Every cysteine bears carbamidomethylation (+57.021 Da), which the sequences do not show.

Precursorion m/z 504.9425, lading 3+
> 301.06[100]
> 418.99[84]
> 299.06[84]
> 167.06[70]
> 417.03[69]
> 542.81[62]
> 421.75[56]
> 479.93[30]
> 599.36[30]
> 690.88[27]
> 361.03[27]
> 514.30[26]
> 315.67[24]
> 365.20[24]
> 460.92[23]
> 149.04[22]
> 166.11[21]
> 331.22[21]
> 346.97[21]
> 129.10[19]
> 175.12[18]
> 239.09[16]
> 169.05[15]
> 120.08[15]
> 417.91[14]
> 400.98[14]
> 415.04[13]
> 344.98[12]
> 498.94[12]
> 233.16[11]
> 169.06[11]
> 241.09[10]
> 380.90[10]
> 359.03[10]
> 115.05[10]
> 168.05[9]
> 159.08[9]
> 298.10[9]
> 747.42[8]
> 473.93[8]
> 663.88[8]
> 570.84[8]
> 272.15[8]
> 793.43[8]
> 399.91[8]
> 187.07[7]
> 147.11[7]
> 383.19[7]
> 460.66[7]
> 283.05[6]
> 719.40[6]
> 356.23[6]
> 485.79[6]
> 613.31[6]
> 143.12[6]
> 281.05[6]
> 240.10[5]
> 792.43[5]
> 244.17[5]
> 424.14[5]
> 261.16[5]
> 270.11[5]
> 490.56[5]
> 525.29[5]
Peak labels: 159.08 a2, 166.11 y2²⁺, 169.06 b2-H2O, 175.12 y1, 187.07 b2, 272.15 y4²⁺, 298.10 b3-H2O, 315.67 y5²⁺, 331.22 y2, 365.20 y6²⁺, 399.91 y9³⁺, 421.75 y7²⁺, 498.94 p-H2O³⁺, 525.29 y4-H2O, 542.81 y8²⁺, 599.36 y9²⁺, 613.31 y5-NH3, 663.88 y10²⁺
First choice: EGEIK[+114.0429]IVSPDRR (0.99)
Calculated mass: 1511.8056 Da | Share of listed intensity explained: 28% | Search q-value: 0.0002 | Protein: Uridine permease/thiamine transporter/allantoin transport (A0A0F7SRJ8) | Residues: 524-535 | Protein's organism: Phaffia rhodozyma | Order taken from the database: E1-G2, P9-D10

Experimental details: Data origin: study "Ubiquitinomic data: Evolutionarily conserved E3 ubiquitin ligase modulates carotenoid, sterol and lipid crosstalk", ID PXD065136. The sample was prepared from Phaffia rhodozyma. Sample conditions: strain: CBS 6938; genotype: wild type; material: cells; time: 12 h culture; extract: K-ε-GG ubiquitin remnant peptide enrichment. Digested with trypsin. MS instrument: Q Exactive HF-X | fragmentation: HCD.